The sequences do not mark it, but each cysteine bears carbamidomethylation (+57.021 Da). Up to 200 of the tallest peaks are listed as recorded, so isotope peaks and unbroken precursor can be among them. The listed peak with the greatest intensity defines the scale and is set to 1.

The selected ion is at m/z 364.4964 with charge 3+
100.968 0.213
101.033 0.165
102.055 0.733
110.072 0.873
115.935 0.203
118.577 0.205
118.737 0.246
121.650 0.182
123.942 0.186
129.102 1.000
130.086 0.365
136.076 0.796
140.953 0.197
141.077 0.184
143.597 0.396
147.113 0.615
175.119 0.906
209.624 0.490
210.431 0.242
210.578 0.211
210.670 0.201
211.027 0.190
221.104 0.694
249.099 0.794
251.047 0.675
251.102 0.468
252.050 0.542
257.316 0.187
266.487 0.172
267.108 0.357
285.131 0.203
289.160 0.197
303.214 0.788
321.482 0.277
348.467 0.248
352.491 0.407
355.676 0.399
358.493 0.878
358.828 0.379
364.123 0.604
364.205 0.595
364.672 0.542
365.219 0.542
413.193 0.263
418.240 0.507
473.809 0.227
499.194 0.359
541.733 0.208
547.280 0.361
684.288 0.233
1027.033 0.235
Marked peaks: 175.12 -> y1 +R, 303.21 -> y2 +K, 418.24 -> y3 +D, 209.62 -> y3^2, 547.28 -> y4 +E, 355.68 -> y5^2 +Y, 413.19 -> y6^2 +D, 321.48 -> y7^3 +H, 267.11 -> b2 +EH, 143.60 -> y2-17^2, 249.10 -> b2-18, 102.06 -> a1, 358.49 -> prec-18^3, 110.07 -> immonium H, 136.08 -> immonium Y, 358.83 -> prec-18^3 13C
Sequence: EHDYEDKR (very strong)
Formula: C45H66N14O18
Monoisotopic mass: 1090.4680 Da
Intensity explained: 44%
Bond coverage: 7 of 7
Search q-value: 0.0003
Observed mass: 1090.467 Da

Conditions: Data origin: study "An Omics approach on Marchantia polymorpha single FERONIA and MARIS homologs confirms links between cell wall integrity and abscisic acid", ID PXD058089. The sample is from Marchantia polymorpha. The protease used was trypsin. Instrument: Q Exactive Plus (fragmentation by HCD).